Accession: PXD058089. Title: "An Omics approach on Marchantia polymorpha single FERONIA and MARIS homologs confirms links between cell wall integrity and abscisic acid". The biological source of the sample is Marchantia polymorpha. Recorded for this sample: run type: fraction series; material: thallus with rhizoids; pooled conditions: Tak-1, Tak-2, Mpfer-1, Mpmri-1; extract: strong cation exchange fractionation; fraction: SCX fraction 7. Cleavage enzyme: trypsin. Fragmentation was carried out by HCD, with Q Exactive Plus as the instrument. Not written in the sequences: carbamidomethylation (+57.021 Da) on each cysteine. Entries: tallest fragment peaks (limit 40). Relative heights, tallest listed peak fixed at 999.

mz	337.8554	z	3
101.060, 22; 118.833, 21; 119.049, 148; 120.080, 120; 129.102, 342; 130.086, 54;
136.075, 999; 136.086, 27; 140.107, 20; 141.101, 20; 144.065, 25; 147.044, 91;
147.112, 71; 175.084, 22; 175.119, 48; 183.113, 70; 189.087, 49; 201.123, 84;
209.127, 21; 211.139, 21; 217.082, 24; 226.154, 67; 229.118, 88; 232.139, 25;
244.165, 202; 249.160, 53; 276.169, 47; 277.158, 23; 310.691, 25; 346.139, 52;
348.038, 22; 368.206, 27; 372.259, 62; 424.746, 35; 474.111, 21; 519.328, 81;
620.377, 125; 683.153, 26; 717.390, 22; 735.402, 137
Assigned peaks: 147.112 -> y1 +K; 244.165 -> y2 +P; 372.259 -> y3 +K; 519.328 -> y4 +F; 620.377 -> y5 +T; 310.691 -> y5++; 735.402 -> y6 +D; 368.206 -> y6++; 424.746 -> y7++ +L; 277.158 -> b2 +YL; 129.102 -> y1-H2O; 130.086 -> y1-NH3; 226.154 -> y2-H2O; 717.390 -> y6-H2O; 249.160 -> a2; 189.087 -> int DT-CO; 201.123 -> int LD-CO; 217.082 -> int DT; 229.118 -> int LD; 276.169 -> int FK; 120.080 -> imm(F); 136.075 -> imm(Y)
Best hit: YLDTFKPK
Probability: 0.99
Formula: C49H74N10O13 | Mass error: +0.7 ppm | Share of listed intensity explained: 80% | Bonds covered: 7 of 7 | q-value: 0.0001 | Measured neutral mass: 1010.544 Da | Order taken from the database: none